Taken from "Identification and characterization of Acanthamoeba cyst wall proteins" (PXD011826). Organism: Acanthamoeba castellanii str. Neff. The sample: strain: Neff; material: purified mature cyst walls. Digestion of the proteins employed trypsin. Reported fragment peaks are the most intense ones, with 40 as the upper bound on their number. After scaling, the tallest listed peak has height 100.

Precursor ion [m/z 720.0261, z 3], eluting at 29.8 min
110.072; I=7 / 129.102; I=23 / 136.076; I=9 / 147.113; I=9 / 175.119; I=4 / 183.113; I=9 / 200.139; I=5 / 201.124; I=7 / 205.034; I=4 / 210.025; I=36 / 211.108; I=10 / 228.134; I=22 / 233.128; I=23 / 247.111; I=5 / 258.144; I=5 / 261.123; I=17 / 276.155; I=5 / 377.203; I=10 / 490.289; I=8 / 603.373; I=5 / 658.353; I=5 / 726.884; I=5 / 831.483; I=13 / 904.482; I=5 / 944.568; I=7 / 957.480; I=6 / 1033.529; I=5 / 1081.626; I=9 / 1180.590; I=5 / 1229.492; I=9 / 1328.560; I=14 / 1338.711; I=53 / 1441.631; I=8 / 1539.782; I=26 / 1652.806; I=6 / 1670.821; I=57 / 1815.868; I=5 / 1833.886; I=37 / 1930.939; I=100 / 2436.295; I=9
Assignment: INPYMSNPC[+57.0215]HIEVILTEK
Match confidence: firm
Monoisotopic mass: 2157.0598 Da | Intensity explained: 78% | Backbone bonds with an ion: 14 of 17 | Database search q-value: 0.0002 | Protein match: Ribosomal protein L22, putative (ACA1_267880, L8H2L6) | Residues: 139-156 | Neutral mass: 2157.056 Da
Labelled peaks:
y16 1930.939
y14 1670.821
y11 1338.711
y15 1833.886
y13 1539.782
y1-H2O 129.102
int PY-CO 233.128
b2 228.134
int PY 261.123
y7 831.483
b2-NH3 211.108
y3 377.203
y1 147.113
y9 1081.626
immonium Y 136.076
y4 490.289
immonium H 110.072
y8 944.568
y14-H2O 1652.806
a2 200.139
y12(2+) 726.884
y15-H2O 1815.868
y2 276.155
y5 603.373
y2-H2O 258.144